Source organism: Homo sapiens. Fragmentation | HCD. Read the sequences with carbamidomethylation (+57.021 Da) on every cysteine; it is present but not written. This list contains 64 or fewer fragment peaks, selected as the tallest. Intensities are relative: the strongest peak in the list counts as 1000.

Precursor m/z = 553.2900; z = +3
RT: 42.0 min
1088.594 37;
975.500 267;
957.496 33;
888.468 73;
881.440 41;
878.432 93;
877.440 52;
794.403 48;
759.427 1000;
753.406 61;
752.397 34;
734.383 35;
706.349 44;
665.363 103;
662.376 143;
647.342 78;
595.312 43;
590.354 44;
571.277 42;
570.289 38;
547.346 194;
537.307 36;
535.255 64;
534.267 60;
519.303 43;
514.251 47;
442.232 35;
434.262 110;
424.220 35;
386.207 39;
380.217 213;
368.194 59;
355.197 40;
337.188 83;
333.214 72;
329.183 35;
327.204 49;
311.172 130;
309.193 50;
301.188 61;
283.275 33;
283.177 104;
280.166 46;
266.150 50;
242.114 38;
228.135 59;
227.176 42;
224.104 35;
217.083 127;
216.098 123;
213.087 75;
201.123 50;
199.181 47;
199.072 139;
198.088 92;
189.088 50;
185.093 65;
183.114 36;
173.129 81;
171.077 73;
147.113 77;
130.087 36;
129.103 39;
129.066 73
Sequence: GASLGPSISEPDLTSVK
How sure: 0.90
Error: -5.3 ppm
Intensity explained: 74%
Source protein: Tyrosine-protein phosphatase non-receptor type 14 (PTPN14, Q15678)
Residues: 801-817
Neutral mass: 1656.848 Da
Order not fixed by the main ion series: G1-A2, P6-S7, S15-V16
Peak labels: y1 at 147.11 | y3 at 333.21 | y4 at 434.26 | y5 at 547.35 | y6 at 662.38 | y7 at 759.43 | y7++ at 380.22 | y8 at 888.47 | y9 at 975.50 | y10 at 1088.59 | b2 at 129.07 | b3 at 216.10 | b4 at 329.18 | b5 at 386.21 | b7 at 570.29 | y1-H2O at 129.10 | y1-NH3 at 130.09 | y9-H2O at 957.50 | b3-H2O at 198.09 | b4-H2O at 311.17 | b5-H2O at 368.19 | b8-H2O at 665.36 | b9-H2O at 752.40 | b10-H2O at 881.44 | a4 at 301.19 | TS-H2O internal at 171.08 | SL-CO internal at 173.13 | SL-H2O internal at 183.11 | PS internal at 185.09 | TS internal at 189.09 | SE-H2O internal at 199.07 | SL internal at 201.12 | PD internal at 213.09 | SE internal at 217.08 | GPS-H2O internal at 224.10 | GPS internal at 242.11 | SLGP internal at 355.20 | PSISE internal at 514.25